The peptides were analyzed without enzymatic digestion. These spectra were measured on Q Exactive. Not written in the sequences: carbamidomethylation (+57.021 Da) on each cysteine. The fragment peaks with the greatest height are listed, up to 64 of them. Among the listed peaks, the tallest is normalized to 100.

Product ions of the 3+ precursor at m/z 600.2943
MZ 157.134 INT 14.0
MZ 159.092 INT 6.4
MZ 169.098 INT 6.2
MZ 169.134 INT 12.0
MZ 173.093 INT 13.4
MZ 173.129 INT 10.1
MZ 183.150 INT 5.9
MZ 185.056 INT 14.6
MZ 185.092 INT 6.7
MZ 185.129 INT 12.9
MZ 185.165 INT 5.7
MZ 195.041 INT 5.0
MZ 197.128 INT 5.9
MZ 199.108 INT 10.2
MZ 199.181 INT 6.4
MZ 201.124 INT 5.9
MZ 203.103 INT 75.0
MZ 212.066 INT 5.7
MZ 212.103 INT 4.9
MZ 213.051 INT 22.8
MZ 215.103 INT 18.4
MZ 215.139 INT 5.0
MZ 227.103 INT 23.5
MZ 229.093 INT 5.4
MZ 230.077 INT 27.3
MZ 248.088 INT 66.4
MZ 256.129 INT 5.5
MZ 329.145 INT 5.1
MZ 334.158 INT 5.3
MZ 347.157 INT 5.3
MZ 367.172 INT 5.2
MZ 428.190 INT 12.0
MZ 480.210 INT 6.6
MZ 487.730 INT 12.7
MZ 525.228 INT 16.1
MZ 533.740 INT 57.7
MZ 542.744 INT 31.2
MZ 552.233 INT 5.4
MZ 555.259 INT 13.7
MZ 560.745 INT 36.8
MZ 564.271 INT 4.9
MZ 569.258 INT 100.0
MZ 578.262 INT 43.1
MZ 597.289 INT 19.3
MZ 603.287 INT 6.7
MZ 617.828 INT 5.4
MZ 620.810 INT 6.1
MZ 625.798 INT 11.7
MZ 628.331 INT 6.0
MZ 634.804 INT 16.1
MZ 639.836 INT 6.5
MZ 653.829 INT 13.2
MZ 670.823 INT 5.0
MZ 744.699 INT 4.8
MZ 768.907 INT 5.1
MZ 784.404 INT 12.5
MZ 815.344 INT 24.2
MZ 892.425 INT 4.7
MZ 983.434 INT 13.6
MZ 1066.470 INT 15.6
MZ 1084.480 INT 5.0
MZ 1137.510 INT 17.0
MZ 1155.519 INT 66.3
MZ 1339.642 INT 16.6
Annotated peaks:
248.09	y2 +DN
347.16	y3 +V
229.09	b2 +NN
428.19	b4 +QA
815.34	b7 +YHS
983.43	b9 +PA
1084.48	b10 +T
542.74	b10++
1155.52	b11 +A
578.26	b11++
634.80	b12++ +L
1339.64	b13 +A
230.08	y2-H2O
329.15	y3-H2O
212.07	b2-NH3
1066.47	b10-H2O
533.74	b10-H2O++
1137.51	b11-H2O
569.26	b11-H2O++
625.80	b12-H2O++
157.13	int AL-CO
169.10	int PA
173.09	int AT
185.09	int SP
185.13	int AL
215.10	int VD
256.13	int SPA
Proposed sequence: NNQAYHSPATALAIVDN
Certainty: 99%
Close rivals: none found
Elemental formula: C77H119N23O27
Calculated mass: 1797.8646 Da
Matched intensity: 60%
Cleavages seen: 10 of 16
Species: Mus musculus
Order not fixed by the main ion series: Q3-A4, Y5-S7, P8-A9, D16-N17